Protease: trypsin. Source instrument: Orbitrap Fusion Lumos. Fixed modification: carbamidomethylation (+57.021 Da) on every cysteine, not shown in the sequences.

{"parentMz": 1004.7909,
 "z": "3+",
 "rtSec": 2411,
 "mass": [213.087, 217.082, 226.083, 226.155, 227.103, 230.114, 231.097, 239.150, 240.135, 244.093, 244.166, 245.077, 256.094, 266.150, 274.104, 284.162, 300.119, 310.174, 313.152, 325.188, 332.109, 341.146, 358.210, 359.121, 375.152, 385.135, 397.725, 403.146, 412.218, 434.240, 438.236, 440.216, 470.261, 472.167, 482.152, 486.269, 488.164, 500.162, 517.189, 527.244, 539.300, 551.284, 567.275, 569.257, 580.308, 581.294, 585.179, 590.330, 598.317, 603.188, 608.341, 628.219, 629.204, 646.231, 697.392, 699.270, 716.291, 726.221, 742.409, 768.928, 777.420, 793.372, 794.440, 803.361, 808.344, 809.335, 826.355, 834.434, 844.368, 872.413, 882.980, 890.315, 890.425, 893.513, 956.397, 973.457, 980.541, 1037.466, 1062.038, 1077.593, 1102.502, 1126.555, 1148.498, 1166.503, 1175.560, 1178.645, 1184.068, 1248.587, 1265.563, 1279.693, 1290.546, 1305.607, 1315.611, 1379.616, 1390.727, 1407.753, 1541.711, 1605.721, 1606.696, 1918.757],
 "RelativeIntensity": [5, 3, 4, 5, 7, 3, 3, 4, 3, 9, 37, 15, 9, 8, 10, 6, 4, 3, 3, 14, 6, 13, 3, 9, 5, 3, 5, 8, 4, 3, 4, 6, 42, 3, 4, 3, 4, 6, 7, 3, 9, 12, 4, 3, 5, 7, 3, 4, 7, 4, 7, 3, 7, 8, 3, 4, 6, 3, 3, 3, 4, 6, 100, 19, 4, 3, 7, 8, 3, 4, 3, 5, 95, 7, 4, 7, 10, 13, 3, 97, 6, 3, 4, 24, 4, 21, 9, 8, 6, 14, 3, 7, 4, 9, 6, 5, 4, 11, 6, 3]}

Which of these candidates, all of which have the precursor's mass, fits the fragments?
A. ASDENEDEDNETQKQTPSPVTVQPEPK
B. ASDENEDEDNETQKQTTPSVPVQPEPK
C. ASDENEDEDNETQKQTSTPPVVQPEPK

B, that is, ASDENEDEDNETQKQTTPSVPVQPEPK.

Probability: 0.99
Fragment annotation: y2 (244.166), y4 (470.261), y5 (598.317), y6 (697.392), y7 (794.440), y7(2+) (397.725), y8 (893.513), y9 (980.541), y10 (1077.593), y10(2+) (539.300), y11 (1178.645), y12 (1279.693), y13 (1407.753), y16(2+) (882.980), y19(2+) (1062.038), y20(2+) (1126.555), y21(2+) (1184.068), y22(2+) (1248.587), y23(2+) (1305.607), b3 (274.104), b4 (403.146), b5 (517.189), b6 (646.231), y2-H2O (226.155), y5-H2O (580.308), y5-NH3 (581.294), y7-NH3 (777.420), y13-NH3 (1390.727), y21-NH3(2+) (1175.560), b3-H2O (256.094), b4-H2O (385.135), b5-NH3 (500.162), b6-H2O (628.219), b6-NH3 (629.204), b17-NH3 (1918.757), a4 (375.152), internal-DE-CO (217.082), internal-EN-H2O (226.083), internal-PE (227.103), internal-TQ (230.114), internal-EN (244.093), internal-DE (245.077), internal-PSV-H2O (266.150), internal-PSV (284.162), internal-PVQ (325.188), internal-SDE (332.109), internal-TQK (358.210), internal-DEN (359.121), internal-TQKQ (486.269), internal-DENE (488.164), internal-PVQPE (551.284), internal-PSVPVQ (608.341)
Probably co-isolated: ETSSPENVEM(ox)PPEEQYK [z=2] - b2 (231.097), y2 (310.174), y3 (438.236), y4 (567.275), y6 (793.372), b8 (844.368), y7 (890.425), y8 (1037.466), y9 (1166.503), y11 (1379.616), y13 (1605.721)